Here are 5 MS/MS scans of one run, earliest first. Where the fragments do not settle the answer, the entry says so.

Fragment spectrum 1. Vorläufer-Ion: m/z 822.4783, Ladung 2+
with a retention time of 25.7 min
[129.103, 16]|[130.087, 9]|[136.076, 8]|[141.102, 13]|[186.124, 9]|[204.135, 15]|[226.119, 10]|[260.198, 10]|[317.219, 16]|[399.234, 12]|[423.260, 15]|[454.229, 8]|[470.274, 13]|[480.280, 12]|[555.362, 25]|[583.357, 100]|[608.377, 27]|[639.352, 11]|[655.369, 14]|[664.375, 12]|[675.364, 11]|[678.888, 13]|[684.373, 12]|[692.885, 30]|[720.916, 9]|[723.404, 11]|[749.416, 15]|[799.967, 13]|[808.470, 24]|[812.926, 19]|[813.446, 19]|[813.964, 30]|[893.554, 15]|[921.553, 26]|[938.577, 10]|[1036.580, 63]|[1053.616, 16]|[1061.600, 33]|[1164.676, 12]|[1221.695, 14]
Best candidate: unidentified
Precursor neutral mass: 1642.942 Da

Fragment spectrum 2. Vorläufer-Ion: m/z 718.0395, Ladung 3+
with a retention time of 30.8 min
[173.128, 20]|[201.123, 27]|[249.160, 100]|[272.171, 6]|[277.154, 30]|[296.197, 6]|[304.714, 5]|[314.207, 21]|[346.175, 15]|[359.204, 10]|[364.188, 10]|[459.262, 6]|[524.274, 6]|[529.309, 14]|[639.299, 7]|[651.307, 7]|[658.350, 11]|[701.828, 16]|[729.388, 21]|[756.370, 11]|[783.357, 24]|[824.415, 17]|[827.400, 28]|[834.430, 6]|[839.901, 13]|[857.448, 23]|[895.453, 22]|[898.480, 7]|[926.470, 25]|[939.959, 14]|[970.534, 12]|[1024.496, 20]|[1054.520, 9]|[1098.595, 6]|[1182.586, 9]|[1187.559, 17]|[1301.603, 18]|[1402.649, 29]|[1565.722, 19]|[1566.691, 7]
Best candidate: (+27.99)-DVTRGQAAVQQLQAEGLSPR
Confidence in the match: 0.70
Alternative assignments: n/a
Precursor neutral mass: 2151.097 Da
Labelled peaks:
- 272.171: y2+
- 359.204: y3+
- 529.309: y5+
- 658.350: y6+
- 729.388: y7+
- 756.370: b7+
- 827.400: b8+
- 857.448: y8+
- 898.480: a9+
- 926.470: b9+
- 970.534: y9+
- 1054.520: b10+
- 1098.595: y10+
- 1182.586: b11+

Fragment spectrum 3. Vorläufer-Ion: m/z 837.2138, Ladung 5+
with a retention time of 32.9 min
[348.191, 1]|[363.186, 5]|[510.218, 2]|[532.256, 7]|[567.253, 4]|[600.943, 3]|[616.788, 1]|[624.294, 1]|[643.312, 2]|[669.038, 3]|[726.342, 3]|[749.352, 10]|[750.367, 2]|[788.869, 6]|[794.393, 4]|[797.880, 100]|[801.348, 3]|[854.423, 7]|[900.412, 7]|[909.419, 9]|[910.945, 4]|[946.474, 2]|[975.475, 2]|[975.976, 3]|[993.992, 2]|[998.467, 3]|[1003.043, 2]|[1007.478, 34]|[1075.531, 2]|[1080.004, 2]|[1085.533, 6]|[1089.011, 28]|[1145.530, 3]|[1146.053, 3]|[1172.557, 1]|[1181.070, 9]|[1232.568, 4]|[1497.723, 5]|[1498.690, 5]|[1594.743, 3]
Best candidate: TDM(+15.99)AGPKATKSPEEGAETPVYLALLPPDAEGPHGQFVSEK picked at isotope +1
Confidence in the match: 0.85
Alternative assignments: n/a
Source protein: Carbonyl reductase [NADPH] 1 (CBR1, P16152)
Taxon: Homo sapiens
Precursor neutral mass: 4181.033 Da (M+1 peak)
Labelled peaks:
- 348.191: internal-YLA
- 363.186: y3+
- 510.218: internal-PPDAE
- 532.256: y15+++
- 643.312: y12++
- 726.342: b21+++
- 749.352: y14++
- 788.869: y15-H2O++
- 794.393: y7+
- 797.880: y15++
- 854.423: y16++
- 900.412: b18-H2O++
- 909.419: b18++
- 946.474: y18++
- 998.467: b20-H2O++
- 1003.043: y19++
- 1007.478: b20++
- 1075.531: y20-H2O++
- 1080.004: b21-H2O++
- 1085.533: y10+
- 1089.011: b21++
- 1145.530: b22++
- 1172.557: b23-NH3++
- 1181.070: b23++
- 1497.723: y14+
- 1498.690: b15-H2O+
- 1594.743: y15+

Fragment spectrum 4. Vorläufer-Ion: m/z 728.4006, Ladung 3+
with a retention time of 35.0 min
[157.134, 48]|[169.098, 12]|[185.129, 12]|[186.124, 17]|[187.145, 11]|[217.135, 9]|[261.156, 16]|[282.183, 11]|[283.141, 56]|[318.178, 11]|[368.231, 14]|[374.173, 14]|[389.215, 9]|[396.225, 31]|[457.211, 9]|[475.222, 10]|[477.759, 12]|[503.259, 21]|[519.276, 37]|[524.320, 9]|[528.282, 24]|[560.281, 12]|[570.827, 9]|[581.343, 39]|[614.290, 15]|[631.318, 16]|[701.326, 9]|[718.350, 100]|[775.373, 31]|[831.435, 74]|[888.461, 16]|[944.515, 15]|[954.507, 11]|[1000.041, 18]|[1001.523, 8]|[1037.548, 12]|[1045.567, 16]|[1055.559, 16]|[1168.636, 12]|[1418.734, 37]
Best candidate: ALPGQLK(+57.02)PFETLLSQNQGGK
Confidence in the match: 0.60
Alternative assignments: n/a
Precursor neutral mass: 2182.180 Da
Labelled peaks:
- 157.134: a2+
- 185.129: b2+
- 186.124: y2-H2O+
- 261.156: y3+
- 282.183: b3+
- 283.141: internal-PGQ
- 374.173: internal-PFE
- 389.215: y4+
- 396.225: internal-LPGQ
- 475.222: internal-PFET
- 503.259: y5+
- 524.320: internal-QLK(+57.02)P
- 581.343: internal-PGQLK(+57.02)
- 614.290: y6-NH3+
- 631.318: y6+
- 701.326: y7-NH3+
- 718.350: y7+
- 831.435: y8+
- 944.515: y9+
- 1000.041: y18++
- 1045.567: y10+
- 1418.734: y13+

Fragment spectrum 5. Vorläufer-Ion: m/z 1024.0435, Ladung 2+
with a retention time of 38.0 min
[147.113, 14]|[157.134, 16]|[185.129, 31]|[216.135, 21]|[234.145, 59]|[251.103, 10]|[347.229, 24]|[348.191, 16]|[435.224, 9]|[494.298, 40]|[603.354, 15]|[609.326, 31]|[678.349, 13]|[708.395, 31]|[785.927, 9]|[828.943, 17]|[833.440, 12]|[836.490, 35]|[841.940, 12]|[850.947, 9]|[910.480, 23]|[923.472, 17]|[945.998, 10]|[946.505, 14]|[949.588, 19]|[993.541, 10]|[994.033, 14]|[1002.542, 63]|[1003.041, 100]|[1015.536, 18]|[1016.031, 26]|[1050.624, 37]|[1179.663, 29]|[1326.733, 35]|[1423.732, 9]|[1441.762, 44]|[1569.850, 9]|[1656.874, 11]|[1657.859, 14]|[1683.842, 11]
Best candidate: no confident match
Precursor neutral mass: 2046.072 Da

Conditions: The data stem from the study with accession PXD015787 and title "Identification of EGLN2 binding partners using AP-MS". The sample analysed here came from Homo sapiens. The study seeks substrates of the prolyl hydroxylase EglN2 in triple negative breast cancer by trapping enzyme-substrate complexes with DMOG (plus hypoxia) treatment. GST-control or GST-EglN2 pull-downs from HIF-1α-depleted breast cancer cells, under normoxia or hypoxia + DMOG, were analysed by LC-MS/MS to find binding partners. Conditions of this sample: material: cell lysate GST pull-down; extract: GST affinity purification, tryptic peptides. The proteins were cleaved with trypsin. Measured on Q Exactive (HCD).